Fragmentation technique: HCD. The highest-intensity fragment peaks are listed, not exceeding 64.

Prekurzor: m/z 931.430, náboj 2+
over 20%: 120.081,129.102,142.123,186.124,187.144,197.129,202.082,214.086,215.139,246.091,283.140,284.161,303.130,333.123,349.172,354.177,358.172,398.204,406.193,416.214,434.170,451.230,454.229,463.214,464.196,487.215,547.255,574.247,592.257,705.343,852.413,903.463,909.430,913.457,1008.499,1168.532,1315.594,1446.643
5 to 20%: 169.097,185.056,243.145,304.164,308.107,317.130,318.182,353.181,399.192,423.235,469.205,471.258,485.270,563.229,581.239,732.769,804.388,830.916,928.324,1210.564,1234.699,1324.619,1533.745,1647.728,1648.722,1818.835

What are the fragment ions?
349.172 (y3+ +KDS), 406.193 (y4+ +G), 463.214 (y5+ +G), 592.257 (y6+ +E), 705.343 (y7+ +L), 852.413 (y8+ +F), 909.430 (y9+ +G), 1008.499 (y10+ +V), 1168.532 (y11+ +C(+57.02)), 1315.594 (y12+ +F), 1446.643 (y13+ +M), 1647.728 (y15+ +NS), 215.139 (b2+ +IT), 416.214 (b4+ +NS), 547.255 (b5+ +M), 574.247 (y6-H2O+), 197.129 (b2-H2O+), 398.204 (b4-H2O+), 399.192 (b4-NH3+), 187.144 (a2+), 186.124 (int. GK), 202.082 (int. NS), 243.145 (int. GGK), 303.130 (int. TNS), 304.164 (int. VGF), 308.107 (int. FC(+57.02)), 317.130 (int. C(+57.02)VG), 318.182 (int. GFL), 333.123 (int. NSM), 358.172 (int. GGKD), 434.170 (int. TNSM), 464.196 (int. FC(+57.02)VG), 120.081 (imm F), 1648.722 (y15+ isotope)

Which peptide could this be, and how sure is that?
  ITNSMFC(+57.02)VGFLEGGKDS (secure, 99%)

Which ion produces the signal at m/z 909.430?
That's y9+ at m/z 909.430, in other words the last 9 residues (GFLEGGKDS), charge 1+.